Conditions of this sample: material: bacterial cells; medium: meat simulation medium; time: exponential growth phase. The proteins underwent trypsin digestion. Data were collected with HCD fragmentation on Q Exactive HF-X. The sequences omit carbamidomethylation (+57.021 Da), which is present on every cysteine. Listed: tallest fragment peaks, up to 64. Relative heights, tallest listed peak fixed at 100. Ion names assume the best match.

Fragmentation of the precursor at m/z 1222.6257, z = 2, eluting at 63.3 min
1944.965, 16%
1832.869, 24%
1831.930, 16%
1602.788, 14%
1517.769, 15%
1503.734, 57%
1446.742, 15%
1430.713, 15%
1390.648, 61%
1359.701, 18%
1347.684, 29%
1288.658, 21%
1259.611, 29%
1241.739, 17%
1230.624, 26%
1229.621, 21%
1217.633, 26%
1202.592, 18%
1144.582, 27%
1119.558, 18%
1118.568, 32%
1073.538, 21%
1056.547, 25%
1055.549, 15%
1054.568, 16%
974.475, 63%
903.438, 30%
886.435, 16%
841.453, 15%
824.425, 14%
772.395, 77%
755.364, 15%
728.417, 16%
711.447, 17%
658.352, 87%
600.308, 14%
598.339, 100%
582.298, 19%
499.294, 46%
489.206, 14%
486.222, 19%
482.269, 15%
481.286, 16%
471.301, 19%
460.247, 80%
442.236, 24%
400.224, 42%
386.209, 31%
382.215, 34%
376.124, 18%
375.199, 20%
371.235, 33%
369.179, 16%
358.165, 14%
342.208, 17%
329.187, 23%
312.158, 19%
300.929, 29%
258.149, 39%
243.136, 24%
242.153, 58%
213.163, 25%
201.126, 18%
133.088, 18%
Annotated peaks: y4 (460.247), y6 +PT (658.352), y7 +N (772.395), y8 +M (903.438), y9 +A (974.475), y10 +V (1073.538), y11 +A (1144.582), y12 +D (1259.611), y13 +M (1390.648), y14 +I (1503.734), y18 (1944.965), b2 +IQ (242.153), b3 +S (329.187), b4 +A (400.224), b5 +V (499.294), b8 +LND (841.453), y4-H2O (442.236), y7-NH3 (755.364), b3-NH3 (312.158), b4-H2O (382.215), b5-H2O (481.286), b5-NH3 (482.269), b8-NH3 (824.425), a5 (471.301), int VL (213.163), int SAV (258.149), int SAVL (371.235), int QSAV (386.209)
Suggested sequence: IQSAVLNDVIMDAVAMNPTPTDK via the M+1 peak
Confidence in the match: 80%
Next best: IQSAVLN[+0.9840]DVIMDAVAMNPTPTDK (5%)
The 1 Da shift has two readings: isotope or deamidation.
Observed mass: 2443.237 Da (M+1 peak)